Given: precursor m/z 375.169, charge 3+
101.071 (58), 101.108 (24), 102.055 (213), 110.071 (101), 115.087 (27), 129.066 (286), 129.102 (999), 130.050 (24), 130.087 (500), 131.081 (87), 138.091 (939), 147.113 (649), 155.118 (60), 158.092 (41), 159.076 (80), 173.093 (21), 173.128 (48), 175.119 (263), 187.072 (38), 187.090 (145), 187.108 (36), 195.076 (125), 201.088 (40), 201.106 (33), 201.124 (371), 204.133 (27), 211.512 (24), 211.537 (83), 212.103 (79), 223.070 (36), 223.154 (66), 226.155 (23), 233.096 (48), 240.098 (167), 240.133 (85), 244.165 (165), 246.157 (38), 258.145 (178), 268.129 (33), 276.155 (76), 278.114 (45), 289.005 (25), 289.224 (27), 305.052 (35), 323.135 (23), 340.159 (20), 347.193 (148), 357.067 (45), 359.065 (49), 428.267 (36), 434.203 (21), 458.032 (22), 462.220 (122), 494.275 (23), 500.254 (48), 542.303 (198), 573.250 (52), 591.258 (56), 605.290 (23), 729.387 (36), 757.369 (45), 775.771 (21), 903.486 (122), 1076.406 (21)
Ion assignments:
* 147.113 = y1
* 276.155 = y2
* 347.193 = y3
* 462.220 = y4
* 591.258 = y5
* 129.102 = y1-H2O
* 130.087 = y1-NH3
* 258.145 = y2-H2O
* 573.250 = y5-H2O
* 240.098 = b2-H2O
* 323.135 = b5-NH3^2+
* 102.055 = a1
* 101.071 = imm Q
* 101.108 = imm K
Call: EQM[Oxidation]KEDAEK
Probability correct: 0.99
Other contenders: none in contention
Modifications: oxidation on M3; Chemical formula: C44H74N12O20S; Taxon: Bacillus subtilis; Observed mass: 1122.485 Da; Order taken from the database: E1-K4

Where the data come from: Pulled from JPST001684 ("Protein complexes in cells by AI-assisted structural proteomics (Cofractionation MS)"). The origin of the sample is Bacillus subtilis subsp. subtilis str. 168. Experimental condition: strain: 168. The proteins underwent trypsin digestion. Run on Q Exactive.